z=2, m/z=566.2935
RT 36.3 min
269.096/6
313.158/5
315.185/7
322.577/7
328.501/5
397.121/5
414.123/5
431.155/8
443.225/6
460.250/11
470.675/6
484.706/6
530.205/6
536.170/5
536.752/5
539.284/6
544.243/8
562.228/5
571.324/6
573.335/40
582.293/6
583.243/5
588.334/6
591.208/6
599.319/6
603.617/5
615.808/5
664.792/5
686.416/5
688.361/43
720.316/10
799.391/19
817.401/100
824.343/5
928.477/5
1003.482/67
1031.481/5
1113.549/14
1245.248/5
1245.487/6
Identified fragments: y4 = 460.250, y5 +I = 573.335, y6 +D = 688.361, y7 +E = 817.401, y8 +W = 1003.482, b2 +KW = 315.185, y4-NH3 = 443.225, y7-H2O = 799.391, int(WED) = 431.155, int(WEDI) = 544.243
Peptide call: KWEDIGLDR - confident
Mods: none
Calculated monoisotopic mass: 1130.5720 Da
Precursor error: +0.4 ppm
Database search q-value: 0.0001
Order taken from the database: G6-R9

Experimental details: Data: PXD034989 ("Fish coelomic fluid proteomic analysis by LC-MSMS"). Protein digestion was performed with trypsin. MS/MS acquired on timsTOF Pro.